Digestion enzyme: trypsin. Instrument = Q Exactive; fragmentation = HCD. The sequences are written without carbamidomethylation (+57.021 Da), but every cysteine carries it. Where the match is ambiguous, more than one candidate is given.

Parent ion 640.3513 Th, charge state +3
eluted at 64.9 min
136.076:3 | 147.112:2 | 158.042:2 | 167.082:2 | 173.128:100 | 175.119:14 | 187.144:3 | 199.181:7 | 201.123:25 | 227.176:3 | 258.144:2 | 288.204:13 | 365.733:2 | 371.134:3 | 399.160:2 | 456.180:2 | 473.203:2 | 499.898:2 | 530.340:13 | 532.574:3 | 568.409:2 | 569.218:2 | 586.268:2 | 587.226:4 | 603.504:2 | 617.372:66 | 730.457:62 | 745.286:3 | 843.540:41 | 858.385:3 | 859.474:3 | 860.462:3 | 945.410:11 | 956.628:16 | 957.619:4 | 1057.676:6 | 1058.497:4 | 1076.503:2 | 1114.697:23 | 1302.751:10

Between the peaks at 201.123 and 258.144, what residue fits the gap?
Delta = 57.021; match: glycine (G) (residue mass 57.021).

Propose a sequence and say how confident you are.
SLGGGTGSGMGTLLISK[GG]IR - very strong

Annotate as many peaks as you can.
175.12 is y1; 288.20 is y2; 530.34 is y3; 617.37 is y4; 730.46 is y5; 365.73 is y5(2+); 843.54 is y6; 956.63 is y7; 1057.68 is y8; 1114.70 is y9; 1302.75 is y11; 201.12 is b2; 258.14 is b3; 1076.50 is b13; 945.41 is b12-18; 1058.50 is b13-18; 173.13 is a2; 199.18 is internal LL-28; 227.18 is internal LL

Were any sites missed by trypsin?
No, none.

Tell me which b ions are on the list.
b2, b3 and b13.